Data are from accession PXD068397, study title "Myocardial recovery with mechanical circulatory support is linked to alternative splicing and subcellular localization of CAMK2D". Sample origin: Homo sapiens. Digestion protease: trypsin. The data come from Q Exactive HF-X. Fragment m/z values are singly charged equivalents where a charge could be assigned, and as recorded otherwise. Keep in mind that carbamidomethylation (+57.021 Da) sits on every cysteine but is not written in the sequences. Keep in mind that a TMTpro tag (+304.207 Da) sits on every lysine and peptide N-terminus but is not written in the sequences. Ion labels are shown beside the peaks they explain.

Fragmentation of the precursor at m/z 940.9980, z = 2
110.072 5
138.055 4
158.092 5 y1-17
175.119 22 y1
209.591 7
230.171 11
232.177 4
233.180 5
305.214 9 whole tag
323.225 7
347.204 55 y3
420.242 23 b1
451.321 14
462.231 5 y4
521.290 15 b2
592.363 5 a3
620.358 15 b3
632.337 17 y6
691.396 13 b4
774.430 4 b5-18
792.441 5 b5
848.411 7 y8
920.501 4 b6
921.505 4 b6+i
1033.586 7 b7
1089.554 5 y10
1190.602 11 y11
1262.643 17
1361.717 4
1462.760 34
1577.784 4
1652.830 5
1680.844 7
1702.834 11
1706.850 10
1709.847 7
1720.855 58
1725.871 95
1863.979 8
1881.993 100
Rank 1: DTVATQLSEAVDATR, 0.99
Bond coverage: 11 of 14
Protein's organism: Homo sapiens
Observed mass: 1879.981 Da
Stretches of unproven order: S8-E9, A10-V11, A13-T14